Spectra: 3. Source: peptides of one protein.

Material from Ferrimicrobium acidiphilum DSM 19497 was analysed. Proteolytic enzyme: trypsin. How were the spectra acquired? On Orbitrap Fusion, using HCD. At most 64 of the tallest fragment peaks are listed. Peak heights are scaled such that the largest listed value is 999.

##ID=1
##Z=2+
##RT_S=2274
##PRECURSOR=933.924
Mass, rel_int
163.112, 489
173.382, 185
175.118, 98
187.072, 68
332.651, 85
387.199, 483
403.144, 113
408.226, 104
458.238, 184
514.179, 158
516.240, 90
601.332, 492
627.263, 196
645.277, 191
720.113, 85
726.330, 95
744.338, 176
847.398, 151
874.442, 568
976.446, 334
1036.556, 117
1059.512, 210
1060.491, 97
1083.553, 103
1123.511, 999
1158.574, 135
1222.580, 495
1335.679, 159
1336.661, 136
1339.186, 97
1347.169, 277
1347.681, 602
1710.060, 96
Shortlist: {"ESGEELVFEEM[Oxidation]LAPDR": "99%"}
Labelled peaks: y1 = 175.118; y3 = 387.199; y4 = 458.238; y7 = 847.398; y8 = 976.446; y9 = 1123.511; y10 = 1222.580; y11 = 1335.679; b4 = 403.144; b6 = 645.277; b7 = 744.338; y9-CH4SO = 1059.512; y10-CH4SO = 1158.574; b5-H2O = 514.179; b6-H2O = 627.263; b7-H2O = 726.330; int GE = 187.072

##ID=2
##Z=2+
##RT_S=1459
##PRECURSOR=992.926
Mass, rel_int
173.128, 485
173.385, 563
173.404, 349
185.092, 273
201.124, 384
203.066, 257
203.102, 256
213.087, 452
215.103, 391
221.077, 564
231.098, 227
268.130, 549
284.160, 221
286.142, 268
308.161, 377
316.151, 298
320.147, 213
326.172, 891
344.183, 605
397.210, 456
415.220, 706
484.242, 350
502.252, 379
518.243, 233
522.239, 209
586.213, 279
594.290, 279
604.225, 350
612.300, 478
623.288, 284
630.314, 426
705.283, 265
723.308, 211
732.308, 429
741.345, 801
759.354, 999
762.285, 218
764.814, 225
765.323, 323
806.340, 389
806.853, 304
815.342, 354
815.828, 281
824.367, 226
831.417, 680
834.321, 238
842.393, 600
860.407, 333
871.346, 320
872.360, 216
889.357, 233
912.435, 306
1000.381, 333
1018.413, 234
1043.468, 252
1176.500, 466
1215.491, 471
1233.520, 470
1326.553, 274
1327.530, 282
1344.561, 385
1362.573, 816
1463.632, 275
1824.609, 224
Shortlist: {"ETLASQETSNDGETTTVDS": "99%"}
Labelled peaks: y2 = 221.077; y3 = 320.147; y5 = 522.239; y6 = 623.288; b2 = 231.098; b3 = 344.183; b4 = 415.220; b5 = 502.252; b6 = 630.314; b7 = 759.354; b8 = 860.407; b11 = 1176.500; b12 = 1233.520; b13 = 1362.573; b14 = 1463.632; y2-H2O = 203.066; b2-H2O = 213.087; b3-H2O = 326.172; b4-H2O = 397.210; b5-H2O = 484.242; b6-H2O = 612.300; b7-H2O = 741.345; b8-H2O = 842.393; b10-H2O = 1043.468; b13-H2O = 1344.561; a2 = 203.102; int TV-CO = 173.128; int TV = 201.124; int VD = 215.103; int TVD = 316.151

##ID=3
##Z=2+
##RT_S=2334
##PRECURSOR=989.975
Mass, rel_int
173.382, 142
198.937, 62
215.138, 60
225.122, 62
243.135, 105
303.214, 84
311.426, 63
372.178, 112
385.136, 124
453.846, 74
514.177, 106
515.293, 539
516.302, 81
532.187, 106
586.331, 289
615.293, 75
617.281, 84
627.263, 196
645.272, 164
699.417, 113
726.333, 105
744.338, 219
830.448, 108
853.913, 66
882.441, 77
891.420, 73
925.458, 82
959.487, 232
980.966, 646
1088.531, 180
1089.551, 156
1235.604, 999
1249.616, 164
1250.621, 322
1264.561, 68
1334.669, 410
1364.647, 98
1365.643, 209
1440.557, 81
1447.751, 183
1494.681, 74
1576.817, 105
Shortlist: {"ESGEELVFEEMLAPDRK": "99%"}
Labelled peaks: y2 = 303.214; y4 = 515.293; y5 = 586.331; y6 = 699.417; y7 = 830.448; y8 = 959.487; y9 = 1088.531; y10 = 1235.604; y11 = 1334.669; y12 = 1447.751; y13 = 1576.817; y16++ = 925.458; b5 = 532.187; b6 = 645.272; b7 = 744.338; b8 = 891.420; b4-H2O = 385.136; b5-H2O = 514.177; b6-H2O = 627.263; b7-H2O = 726.333; precursor-H2O++ = 980.966; int EL-CO = 215.138; int EL-H2O = 225.122; int EL = 243.135; int EEL = 372.178

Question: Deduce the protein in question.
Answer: RNA-binding protein KhpB (khpB, A0A0D8FT43).

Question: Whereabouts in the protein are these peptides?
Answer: ESGEELVFEEMLAPDR (231-246), ESGEELVFEEMLAPDRK (231-247), ETLASQETSNDGETTTVDS (277-295).

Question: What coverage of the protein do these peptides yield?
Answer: A total of 36 of 295 residues (12%).